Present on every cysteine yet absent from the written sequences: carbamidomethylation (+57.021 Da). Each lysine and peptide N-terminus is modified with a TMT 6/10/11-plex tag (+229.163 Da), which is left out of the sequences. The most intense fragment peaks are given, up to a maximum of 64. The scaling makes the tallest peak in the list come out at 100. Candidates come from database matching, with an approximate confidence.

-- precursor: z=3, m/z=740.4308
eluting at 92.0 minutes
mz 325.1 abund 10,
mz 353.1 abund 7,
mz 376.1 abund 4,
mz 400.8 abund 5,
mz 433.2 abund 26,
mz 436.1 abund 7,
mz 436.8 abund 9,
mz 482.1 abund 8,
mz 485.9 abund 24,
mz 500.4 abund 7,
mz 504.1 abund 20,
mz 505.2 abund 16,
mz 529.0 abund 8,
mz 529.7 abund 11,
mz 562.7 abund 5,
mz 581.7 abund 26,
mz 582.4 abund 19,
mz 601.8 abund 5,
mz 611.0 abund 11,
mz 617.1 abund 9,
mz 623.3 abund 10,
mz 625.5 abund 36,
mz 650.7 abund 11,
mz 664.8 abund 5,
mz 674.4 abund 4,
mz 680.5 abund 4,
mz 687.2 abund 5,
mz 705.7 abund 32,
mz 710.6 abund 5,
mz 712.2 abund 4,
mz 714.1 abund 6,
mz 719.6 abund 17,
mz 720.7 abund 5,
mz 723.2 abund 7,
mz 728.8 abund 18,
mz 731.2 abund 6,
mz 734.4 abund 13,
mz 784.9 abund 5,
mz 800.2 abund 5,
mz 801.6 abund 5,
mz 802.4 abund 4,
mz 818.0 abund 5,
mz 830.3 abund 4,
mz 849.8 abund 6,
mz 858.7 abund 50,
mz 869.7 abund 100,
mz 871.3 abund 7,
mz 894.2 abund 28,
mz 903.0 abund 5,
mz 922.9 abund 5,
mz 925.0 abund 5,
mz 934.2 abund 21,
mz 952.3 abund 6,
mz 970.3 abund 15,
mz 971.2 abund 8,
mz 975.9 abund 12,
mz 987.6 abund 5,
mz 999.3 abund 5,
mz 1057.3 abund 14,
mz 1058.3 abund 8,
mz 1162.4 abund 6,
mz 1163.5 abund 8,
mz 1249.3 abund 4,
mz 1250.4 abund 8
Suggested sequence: SLASVLAQYSPQQLAGK
Match probability: 99%
Formula: C94[13C]8H169N23[15N]2O29
Share of listed intensity explained: 42%
Protein's organism: Mus musculus
Neutral mass: 2218.271 Da
Cleavage: one end was not made by the enzyme
Assignments:
y1: 376.1
y2: 433.2
y3: 504.1
y4: 617.1
y7: 970.3
y8: 1057.3
y8 2+: 529.7
y9 2+: 611.0
b5: 687.2
b6: 800.2
b7: 871.3
b8: 999.3
b9: 1162.4
b9 2+: 581.7
b10: 1249.3
b10 2+: 625.5
b14 2+: 858.7
b15 2+: 894.2
b12-H2O 2+: 728.8
prec-H2O 3+: 734.4
y7 iso1: 971.2
y8 iso1: 1058.3

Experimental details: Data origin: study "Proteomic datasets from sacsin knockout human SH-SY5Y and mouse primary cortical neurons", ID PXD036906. The biological source of the sample is Mus musculus. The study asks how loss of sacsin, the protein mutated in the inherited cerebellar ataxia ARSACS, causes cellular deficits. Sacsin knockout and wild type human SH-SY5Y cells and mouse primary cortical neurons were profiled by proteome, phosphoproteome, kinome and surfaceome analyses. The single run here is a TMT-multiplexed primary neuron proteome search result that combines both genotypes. Digestion of the proteins employed trypsin. The peptide ions were fragmented by CID. The fragment scans are low resolution (about ±0.5 m/z).